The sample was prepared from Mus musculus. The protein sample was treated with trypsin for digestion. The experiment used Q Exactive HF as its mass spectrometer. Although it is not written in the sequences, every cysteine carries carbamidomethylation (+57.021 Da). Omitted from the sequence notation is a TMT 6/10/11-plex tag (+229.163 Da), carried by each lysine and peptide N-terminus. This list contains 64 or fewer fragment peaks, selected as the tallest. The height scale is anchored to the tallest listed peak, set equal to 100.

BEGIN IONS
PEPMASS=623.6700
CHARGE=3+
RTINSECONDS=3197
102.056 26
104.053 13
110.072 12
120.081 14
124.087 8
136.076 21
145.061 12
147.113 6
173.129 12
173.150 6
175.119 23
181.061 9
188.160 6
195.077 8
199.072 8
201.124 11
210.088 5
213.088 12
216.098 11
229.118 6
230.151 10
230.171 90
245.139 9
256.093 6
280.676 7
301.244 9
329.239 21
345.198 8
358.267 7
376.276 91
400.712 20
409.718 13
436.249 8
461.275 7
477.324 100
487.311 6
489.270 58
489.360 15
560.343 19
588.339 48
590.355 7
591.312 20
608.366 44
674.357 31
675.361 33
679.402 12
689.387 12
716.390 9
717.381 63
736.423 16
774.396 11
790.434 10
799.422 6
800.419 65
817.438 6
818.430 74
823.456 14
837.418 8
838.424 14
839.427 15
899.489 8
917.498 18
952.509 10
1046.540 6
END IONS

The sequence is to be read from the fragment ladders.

For the precursor at m/z 623.6700 in charge state 3+, the neutral mass is 1867.988 Da.

y series, read from the C-terminus, beginning at water plus a proton (19.018):
y1 376.276: +357.258 = K(+229.16)
y2 477.324: +101.048 = T
y3 608.366: +131.042 = M
y4 679.402: +71.036 = A
y5 736.423: +57.021 = G
y6 823.456: +87.033 = S
Last y ion to MH+: 1045.54 = a gap, not read here

b ions: N-terminus first, starting mass one proton (1.007):
b1 329.239: +328.232 = V with the terminal +229.16
b2 489.270: +160.031 = C(+57.02)
b3 588.339: +99.069 = V
b4 717.381: +129.042 = a mass that would fit E
b5 818.430: +101.049 = T
b6 917.498: +99.068 = V
b7 1046.540: +129.042 = E

Combined: VCV{129.042}TVESGAMTK. These steps give only the mass of each gap.

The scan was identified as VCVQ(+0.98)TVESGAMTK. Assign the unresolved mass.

129.042 Da is Q(+0.98), whose residues add up to 129.043.
Peptide mass: 1867.979 Da (calculated).

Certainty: almost certain
Labelled peaks:
y1+	376.276
y2+	477.324
y3+	608.366
y4+	679.402
y5+	736.423
y6+	823.456
b1+	329.239
b2+	489.270
b3+	588.339
b4+	717.381
b5+	818.430
b6+	917.498
b7+	1046.540
y1-H2O+	358.267
y3-H2O+	590.355
b5-H2O+	800.419
b6-H2O+	899.489
a1+	301.244
a2+	461.275
a3+	560.343
a4+	689.387
a5+	790.434
internal SG	145.061
internal TV-CO	173.129
internal TV	201.124
internal SGA	216.098
internal VQ(+0.98)	229.118
immonium E	102.056
immonium M	104.053
tag ion	230.171